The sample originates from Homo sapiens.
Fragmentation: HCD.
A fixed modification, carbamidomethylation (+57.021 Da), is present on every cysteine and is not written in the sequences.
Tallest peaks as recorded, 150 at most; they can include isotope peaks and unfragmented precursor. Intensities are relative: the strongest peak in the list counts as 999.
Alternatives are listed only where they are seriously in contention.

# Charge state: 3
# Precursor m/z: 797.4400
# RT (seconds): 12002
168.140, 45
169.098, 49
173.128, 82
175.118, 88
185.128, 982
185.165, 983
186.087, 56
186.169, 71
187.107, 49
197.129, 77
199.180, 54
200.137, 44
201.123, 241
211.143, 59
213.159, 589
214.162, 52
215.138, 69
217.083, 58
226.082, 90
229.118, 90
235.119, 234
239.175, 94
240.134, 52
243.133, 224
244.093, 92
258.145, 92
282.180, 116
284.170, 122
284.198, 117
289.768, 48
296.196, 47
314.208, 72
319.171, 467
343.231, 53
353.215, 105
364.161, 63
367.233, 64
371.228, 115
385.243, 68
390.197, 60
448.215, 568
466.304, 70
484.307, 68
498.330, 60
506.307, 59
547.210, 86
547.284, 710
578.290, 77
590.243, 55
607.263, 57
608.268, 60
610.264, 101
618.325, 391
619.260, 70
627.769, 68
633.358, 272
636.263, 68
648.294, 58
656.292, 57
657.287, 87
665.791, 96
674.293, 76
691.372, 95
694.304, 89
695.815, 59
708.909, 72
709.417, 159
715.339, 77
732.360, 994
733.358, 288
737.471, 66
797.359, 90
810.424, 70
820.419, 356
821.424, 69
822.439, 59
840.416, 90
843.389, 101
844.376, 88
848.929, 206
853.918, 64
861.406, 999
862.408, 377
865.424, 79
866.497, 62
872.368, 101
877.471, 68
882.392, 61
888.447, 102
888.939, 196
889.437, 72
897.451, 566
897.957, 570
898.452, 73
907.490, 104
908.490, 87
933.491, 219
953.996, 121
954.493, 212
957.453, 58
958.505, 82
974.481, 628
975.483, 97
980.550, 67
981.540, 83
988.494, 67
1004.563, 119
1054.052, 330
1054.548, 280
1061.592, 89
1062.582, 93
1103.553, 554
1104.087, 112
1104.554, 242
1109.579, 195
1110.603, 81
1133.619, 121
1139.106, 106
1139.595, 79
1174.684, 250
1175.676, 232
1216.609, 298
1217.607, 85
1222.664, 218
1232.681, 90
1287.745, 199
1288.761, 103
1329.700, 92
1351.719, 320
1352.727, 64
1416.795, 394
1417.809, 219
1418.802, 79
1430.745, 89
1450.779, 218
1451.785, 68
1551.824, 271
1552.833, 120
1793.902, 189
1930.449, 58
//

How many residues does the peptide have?
Residue count: 22.

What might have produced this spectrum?
IAVSLLPHETLLEIENAVESGR (confidence 99%)

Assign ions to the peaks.
175.118: y1
319.171: y3
448.215: y4
547.284: y5
618.325: y6
732.360: y7
861.406: y8
974.481: y9
1216.609: y11
1329.700: y12
1430.745: y13
848.929: y15^2+
1793.902: y16
897.451: y16^2+
953.996: y17^2+
1054.052: y19^2+
1139.106: y21^2+
185.128: b2
284.198: b3
371.228: b4
484.307: b5
1061.592: b10
1174.684: b11
1416.795: b13
708.909: b13^2+
715.339: y7-17
843.389: y8-18
844.376: y8-17
957.453: y9-17
840.416: y15-17^2+
888.447: y16-18^2+
888.939: y16-17^2+
353.215: b4-18
466.304: b5-18
343.231: a4
169.098: int VS-18
173.128: int SL-28
186.087: int NA
187.107: int VS
197.129: int TL-18
201.123: int SL
211.143: int LP
215.138: int TL
217.083: int ES
226.082: int EN-18
229.118: int VE
235.119: int PH
240.134: int AVS-18
243.133: int LE
244.093: int EN
258.145: int AVS
296.196: int SLL-18
314.208: int SLL
364.161: int PHE
578.290: int PHETL
691.372: int PHETLL
733.358: y7 M+1
862.408: y8 M+1
889.437: y16-17^2+ M+1
897.957: y16^2+ M+1
898.452: y16^2+ M+2
954.493: y17^2+ M+1
975.483: y9 M+1
1054.548: y19^2+ M+1
1217.607: y11 M+1
1417.809: b13 M+1
1418.802: b13 M+2

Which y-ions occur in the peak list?
y1, y3, y4, y5, y6, y7, y8, y9, y11, y12, y13, y15, y16, y17, y19 and y21.

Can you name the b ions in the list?
b2, b3, b4, b5, b10, b11 and b13.

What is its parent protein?
[Pyruvate dehydrogenase [acetyl-transferring]]-phosphatase 1, mitochondrial (PDP1, Q9P0J1), residues 163 to 184.

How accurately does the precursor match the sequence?
Taking 797.4357 as the calculated m/z, the error equals +5.4 ppm.